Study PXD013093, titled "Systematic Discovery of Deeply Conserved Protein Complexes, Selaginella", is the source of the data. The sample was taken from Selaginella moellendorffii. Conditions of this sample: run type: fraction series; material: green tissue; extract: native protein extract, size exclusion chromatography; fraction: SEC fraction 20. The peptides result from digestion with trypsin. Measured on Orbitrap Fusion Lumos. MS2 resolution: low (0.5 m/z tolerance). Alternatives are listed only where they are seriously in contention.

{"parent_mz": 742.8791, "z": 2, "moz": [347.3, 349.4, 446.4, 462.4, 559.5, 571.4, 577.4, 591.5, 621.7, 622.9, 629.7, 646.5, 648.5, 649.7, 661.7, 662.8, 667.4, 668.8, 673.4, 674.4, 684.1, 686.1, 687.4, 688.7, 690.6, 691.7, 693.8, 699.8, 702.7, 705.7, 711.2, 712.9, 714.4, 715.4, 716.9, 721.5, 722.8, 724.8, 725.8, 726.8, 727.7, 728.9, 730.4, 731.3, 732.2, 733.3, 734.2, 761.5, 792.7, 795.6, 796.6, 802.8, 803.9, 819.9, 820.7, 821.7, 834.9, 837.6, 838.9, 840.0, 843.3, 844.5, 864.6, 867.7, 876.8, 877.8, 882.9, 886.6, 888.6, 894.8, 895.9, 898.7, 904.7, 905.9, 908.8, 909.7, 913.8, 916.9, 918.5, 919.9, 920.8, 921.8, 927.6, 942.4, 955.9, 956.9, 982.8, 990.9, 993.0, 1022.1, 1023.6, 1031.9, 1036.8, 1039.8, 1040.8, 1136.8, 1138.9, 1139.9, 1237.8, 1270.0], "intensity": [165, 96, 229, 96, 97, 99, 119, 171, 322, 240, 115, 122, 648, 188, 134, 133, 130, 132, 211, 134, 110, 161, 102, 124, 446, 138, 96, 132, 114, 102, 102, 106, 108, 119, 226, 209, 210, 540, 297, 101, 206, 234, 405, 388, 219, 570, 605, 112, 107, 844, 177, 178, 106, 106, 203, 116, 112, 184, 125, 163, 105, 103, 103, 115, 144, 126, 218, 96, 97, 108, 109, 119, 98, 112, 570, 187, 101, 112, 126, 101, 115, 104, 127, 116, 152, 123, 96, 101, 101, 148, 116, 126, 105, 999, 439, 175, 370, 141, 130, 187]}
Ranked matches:
1. TNMVMIFGEITTK [99%]
Theoretical neutral mass: 1483.7415 Da
Backbone bonds with an ion: 10 of 12
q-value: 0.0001
Precursor neutral mass: 1483.744 Da
Residues the ladder does not order: T1-N2, T12-K13
Peak identities:
| m/z | ion |
|---|---|
| 347.3 | b3 |
| 349.4 | y3 |
| 446.4 | b4 |
| 462.4 | y4 |
| 559.5 | b5-H2O |
| 577.4 | b5 |
| 591.5 | y5 |
| 648.5 | y6 |
| 649.7 | y6+i |
| 690.6 | b6 |
| 691.7 | b6+i |
| 734.2 | p-H2O^2 |
| 795.6 | y7 |
| 796.6 | y7+i |
| 837.6 | b7 |
| 908.8 | y8 |
| 909.7 | y8+i |
| 1023.6 | b9 |
| 1039.8 | y9 |
| 1040.8 | y9+i |
| 1138.9 | y10 |
| 1139.9 | y10+i |
| 1237.8 | b11 |
| 1270.0 | y11 |